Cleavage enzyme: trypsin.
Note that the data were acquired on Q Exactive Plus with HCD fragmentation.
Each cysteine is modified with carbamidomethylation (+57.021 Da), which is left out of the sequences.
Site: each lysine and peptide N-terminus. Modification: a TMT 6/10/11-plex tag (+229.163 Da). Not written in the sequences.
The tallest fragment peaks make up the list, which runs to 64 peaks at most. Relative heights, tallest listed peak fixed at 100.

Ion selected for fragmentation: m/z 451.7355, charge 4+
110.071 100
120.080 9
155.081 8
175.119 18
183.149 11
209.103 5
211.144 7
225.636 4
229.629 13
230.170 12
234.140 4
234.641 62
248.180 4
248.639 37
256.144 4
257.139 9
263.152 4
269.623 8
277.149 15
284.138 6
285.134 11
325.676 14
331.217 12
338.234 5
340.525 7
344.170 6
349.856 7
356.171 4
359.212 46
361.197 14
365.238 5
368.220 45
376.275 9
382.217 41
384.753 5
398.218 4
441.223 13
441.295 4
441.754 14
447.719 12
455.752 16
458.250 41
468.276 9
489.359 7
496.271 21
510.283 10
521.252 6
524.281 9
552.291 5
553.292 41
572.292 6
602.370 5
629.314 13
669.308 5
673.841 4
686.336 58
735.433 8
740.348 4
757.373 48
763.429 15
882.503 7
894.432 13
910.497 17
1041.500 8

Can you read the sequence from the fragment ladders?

The uncharged mass of the precursor at m/z 451.7355 (4+) is 1802.913 Da.

Beginning at water plus a proton (19.018), read the y ions from the C-terminus:
y1 175.119: +156.101 = R
y2 361.197: +186.078 = W
y3 458.250: +97.053 = P
y4 572.292: +114.042 = N
y5 629.314: +57.022 = G
y6 686.336: +57.022 = G
y7 757.373: +71.037 = A
y8 894.432: +137.059 = H
y9 1041.500: +147.068 = F
What is left from the last y ion to MH+: 762.42 = residues left unassigned

b ions in order from the N-terminus, measured from a proton (1.007):
b1 359.212: +358.205 = E with the terminal +229.16
b2 496.271: +137.059 = H
b3 553.292: +57.021 = G
b5 763.429: +210.137 = a mass that would fit L/I + P
b6 910.497: +147.068 = F

Reading, N- to C-terminus: EHG[210.137]FHAGGNPWR (unresolved stretches are given as masses).

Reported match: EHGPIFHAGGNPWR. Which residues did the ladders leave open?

Gap 210.137 -> PI (210.137)
The peptide's calculated mass is 1802.917 Da.

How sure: near certain
Explained peaks: Imm-H = 110.071 | y6 = 686.336 | y7 = 757.373 | b1 = 359.212 | y3 = 458.250 | b3 = 553.292 | b5 2+ = 382.217 | b2 2+ = 248.639 | b2 = 496.271 | y1 = 175.119 | b6 = 910.497 | b6 2+ = 455.752 | b3 2+ = 277.149 | b5 = 763.429 | y2 = 361.197 | b4 2+ = 325.676 | y3-NH3 = 441.223 | y8 = 894.432 | y3 2+ = 229.629 | y5 = 629.314 | a1 = 331.217 | y8 2+ = 447.719 | cleaved tag = 230.170 | internal-PI-CO = 183.149 | internal-FH = 285.134 | a2 = 468.276 | internal-FH-CO = 257.139 | b7 2+ = 524.281 | Imm-F = 120.080 | internal-GP = 155.081 | a5 = 735.433 | y9 = 1041.500 | a6 = 882.503 | b7 3+ = 349.856 | internal-PI = 211.144 | y4 = 572.292 | y2-NH3 = 344.170 | y9 2+ = 521.252 | internal-PW = 284.138 | y6-NH3 = 669.308 | internal-HA = 209.103 | y7-NH3 = 740.348 | b11 2+ = 673.841 | internal-IFH = 398.218 | internal-PW-CO = 256.144 | internal-FHA = 356.171